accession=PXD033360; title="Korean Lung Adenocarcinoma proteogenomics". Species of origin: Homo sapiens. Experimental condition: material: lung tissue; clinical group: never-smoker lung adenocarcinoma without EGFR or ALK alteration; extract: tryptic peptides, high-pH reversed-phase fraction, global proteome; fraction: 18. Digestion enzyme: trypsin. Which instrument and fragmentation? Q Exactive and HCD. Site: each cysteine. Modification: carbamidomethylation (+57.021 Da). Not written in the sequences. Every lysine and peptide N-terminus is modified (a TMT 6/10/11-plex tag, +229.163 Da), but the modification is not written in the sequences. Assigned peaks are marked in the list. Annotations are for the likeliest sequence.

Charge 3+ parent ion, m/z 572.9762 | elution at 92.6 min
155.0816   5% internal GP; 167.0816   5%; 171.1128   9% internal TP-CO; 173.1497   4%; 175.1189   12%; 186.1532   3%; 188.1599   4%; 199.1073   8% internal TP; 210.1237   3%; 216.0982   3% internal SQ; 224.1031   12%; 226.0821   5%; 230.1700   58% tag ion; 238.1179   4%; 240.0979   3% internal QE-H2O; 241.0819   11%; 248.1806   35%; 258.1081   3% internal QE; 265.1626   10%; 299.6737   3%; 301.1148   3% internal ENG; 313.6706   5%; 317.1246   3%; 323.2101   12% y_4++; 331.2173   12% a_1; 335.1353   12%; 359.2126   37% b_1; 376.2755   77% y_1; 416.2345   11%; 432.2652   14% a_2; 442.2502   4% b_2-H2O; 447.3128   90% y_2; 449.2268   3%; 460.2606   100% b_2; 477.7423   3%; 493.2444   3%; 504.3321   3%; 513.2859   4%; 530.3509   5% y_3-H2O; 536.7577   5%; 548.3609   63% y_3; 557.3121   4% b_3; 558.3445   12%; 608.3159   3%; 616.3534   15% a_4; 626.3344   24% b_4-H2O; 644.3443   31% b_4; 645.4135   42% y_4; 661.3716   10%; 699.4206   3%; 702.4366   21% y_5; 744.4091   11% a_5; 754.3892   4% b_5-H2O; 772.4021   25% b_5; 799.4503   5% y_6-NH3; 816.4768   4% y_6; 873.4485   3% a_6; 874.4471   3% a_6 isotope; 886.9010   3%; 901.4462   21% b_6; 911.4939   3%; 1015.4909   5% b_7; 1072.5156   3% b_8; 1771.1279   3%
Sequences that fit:
#1 ETPSQENGPTAK - 99%
Mods: only the fixed ones; Elemental formula: C67[13C]8H123N17[15N]2O26; Theoretical neutral mass: 1715.9096 Da; Mass error: -1.6 ppm; Bonds covered: 11 of 11; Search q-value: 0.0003; From protein: Protein phosphatase 1G (PPM1G, O15355); Location: 198-209; Protein's organism: Homo sapiens; Neutral mass: 1715.907 Da